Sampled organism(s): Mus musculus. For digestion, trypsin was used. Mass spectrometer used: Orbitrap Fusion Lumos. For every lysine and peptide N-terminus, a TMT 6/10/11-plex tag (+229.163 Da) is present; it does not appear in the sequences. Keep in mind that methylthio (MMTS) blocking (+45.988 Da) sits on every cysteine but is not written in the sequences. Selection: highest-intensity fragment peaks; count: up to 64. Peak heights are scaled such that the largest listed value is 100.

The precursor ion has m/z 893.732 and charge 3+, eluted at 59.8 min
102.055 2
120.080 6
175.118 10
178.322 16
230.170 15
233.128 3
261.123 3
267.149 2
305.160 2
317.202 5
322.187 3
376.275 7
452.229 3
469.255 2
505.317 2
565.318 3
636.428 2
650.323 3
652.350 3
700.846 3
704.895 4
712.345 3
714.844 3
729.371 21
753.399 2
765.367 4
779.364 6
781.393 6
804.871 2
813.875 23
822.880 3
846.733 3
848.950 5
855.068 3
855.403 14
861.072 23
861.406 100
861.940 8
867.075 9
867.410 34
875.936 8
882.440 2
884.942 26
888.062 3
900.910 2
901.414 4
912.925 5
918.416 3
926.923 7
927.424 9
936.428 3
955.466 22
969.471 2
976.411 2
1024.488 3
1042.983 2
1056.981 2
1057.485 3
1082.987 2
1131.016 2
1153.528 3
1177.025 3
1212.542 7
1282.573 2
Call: STFSETSSSREES[Phospho]PEPYFFR
Estimated confidence: 99%
Lower-ranked matches: none close
Mods: phosphorylation on S13
Monoisotopic mass: 2678.1740 Da
Matched intensity: 42%
Source protein: Serine/threonine/tyrosine-interacting-like protein 2 (Styxl2, Q148W8)
Organism: Mus musculus
Residues the ladder does not order: T2-F3, S8-R10, P14-E15, P16-Y17
Identified fragments: 813.875 is b13-98^2+ | 861.072 is p-98^3+ | 955.466 is y7 | 729.371 is y5 | 230.170 is tag ion | 175.118 is y1 | 927.424 is b15-98^2+ 13C | 926.923 is b15-98^2+ | 120.080 is immonium F | 781.393 is b5 | 779.364 is b12^2+ | 317.202 is b1 | 901.414 is y15-98^2+ 13C | 1057.485 is b17-98^2+ 13C | 652.350 is b4 | 565.318 is b3 | 1024.488 is y8-98 | 714.844 is b11^2+ | 888.062 is p-17^3+ | 712.345 is y5-17 | 1153.528 is y9-98 | 322.187 is y2 | 452.229 is y3-17 | 650.323 is b10^2+ | 305.160 is y2-17 | 1282.573 is y10-98 | 969.471 is b7 | 469.255 is y3 | 882.440 is b6 | 900.910 is y15-98^2+ | 102.055 is immonium E | 1056.981 is b17-98^2+ | 753.399 is a5